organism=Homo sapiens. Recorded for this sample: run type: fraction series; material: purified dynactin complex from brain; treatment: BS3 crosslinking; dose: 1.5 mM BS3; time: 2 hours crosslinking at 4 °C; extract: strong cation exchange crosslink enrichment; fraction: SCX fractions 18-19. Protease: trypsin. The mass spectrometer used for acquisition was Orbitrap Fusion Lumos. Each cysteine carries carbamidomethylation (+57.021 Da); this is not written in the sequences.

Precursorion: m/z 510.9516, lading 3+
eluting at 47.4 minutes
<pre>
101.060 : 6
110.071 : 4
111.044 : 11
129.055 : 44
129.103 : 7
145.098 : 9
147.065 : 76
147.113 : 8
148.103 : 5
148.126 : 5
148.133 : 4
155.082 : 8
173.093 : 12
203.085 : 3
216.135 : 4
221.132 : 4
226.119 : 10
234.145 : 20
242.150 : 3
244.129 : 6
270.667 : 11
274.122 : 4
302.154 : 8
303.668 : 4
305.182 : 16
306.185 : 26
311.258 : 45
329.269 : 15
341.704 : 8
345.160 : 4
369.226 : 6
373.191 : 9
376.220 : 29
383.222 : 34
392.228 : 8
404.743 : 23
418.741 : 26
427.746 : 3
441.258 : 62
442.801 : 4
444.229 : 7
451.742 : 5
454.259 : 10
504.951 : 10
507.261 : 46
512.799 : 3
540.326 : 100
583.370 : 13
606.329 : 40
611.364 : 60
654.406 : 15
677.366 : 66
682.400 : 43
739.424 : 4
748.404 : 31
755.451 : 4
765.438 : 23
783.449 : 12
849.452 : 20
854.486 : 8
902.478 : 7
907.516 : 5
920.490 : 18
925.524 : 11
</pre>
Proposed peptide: RGLNVAATAAVMAASK
Reliability: high
Modifications: none | Formula: C64H115N21O20S | Explained intensity: 77% | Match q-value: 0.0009 | Protein match: Receptor expression-enhancing protein 1 (REEP1, Q9H902) | Organism: Homo sapiens | Precursor neutral mass: 1529.833 Da
Explained peaks: y1-H2O+ 129.103, int. AT-CO 145.098, y1+ 147.113, int. AT-H2O 155.082, int. AT 173.093, int. MA 203.085, y2-H2O+ 216.135, b4++ 221.132, int. AAT-H2O 226.119, y2+ 234.145, int. VAA 242.150, int. AAT 244.129, b5++ 270.667, int. MAA 274.122, int. AVM 302.154, y6++ 303.668, y3+ 305.182, b6++ 306.185, b7++ 341.704, int. AAVM 373.191, y4+ 376.220, b8-H2O++ 383.222, b8++ 392.228, b9-H2O++ 418.741, b9++ 427.746, b4+ 441.258, y10-H2O++ 451.742, b10-H2O++ 454.259, parent-H2O+++ 504.951, y5+ 507.261, b11++ 512.799, b5+ 540.326, a6+ 583.370, y6+ 606.329, b6+ 611.364, a7+ 654.406, y7+ 677.366, b7+ 682.400, y8+ 748.404, a8+ 755.451, b8-H2O+ 765.438, b8+ 783.449, y9+ 849.452, b9+ 854.486, y10-H2O+ 902.478, b10-H2O+ 907.516, y10+ 920.490, b10+ 925.524